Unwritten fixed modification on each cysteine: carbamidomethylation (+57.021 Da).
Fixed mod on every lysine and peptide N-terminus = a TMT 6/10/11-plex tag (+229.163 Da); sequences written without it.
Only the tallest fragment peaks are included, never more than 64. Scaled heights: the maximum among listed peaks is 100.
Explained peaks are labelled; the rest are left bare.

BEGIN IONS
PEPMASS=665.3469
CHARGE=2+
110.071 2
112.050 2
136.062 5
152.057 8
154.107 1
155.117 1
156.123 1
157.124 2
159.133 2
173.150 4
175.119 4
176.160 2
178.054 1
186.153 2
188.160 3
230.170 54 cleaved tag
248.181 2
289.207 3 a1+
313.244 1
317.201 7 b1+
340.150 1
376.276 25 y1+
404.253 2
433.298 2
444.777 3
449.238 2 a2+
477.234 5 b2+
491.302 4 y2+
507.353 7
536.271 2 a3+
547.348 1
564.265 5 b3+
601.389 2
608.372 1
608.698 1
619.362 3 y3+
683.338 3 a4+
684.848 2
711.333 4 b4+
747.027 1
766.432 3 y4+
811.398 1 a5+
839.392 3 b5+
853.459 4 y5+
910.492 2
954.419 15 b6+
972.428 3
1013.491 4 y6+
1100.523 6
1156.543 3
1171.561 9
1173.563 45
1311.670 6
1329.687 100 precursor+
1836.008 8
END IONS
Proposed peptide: SCSFQDK 99%
Modified residues: only the fixed ones
Elemental formula: C51[13C]8H94N12[15N]2O18S
Theoretical neutral mass: 1328.6800 Da
Error: -0.6 ppm
Share of listed intensity explained: 62%
Bonds covered: 6 of 6
Protein match: Protein mono-ADP-ribosyltransferase PARP12 (PARP12, Q9H0J9)
Position in protein: 283-289
Neutral mass: 1328.679 Da
Residues whose order the peaks leave open: none

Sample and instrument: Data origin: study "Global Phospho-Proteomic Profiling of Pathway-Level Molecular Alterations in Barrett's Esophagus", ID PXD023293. The specimen is from Homo sapiens. Sample conditions: material: esophageal biopsy; multiplexed: Barrett's esophagus, paired adjacent normal and non-Barrett's control biopsies. The proteins were cleaved with trypsin. Spectra from Q Exactive HF-X. The software merged each recognised isotope cluster into one peak at charge 1.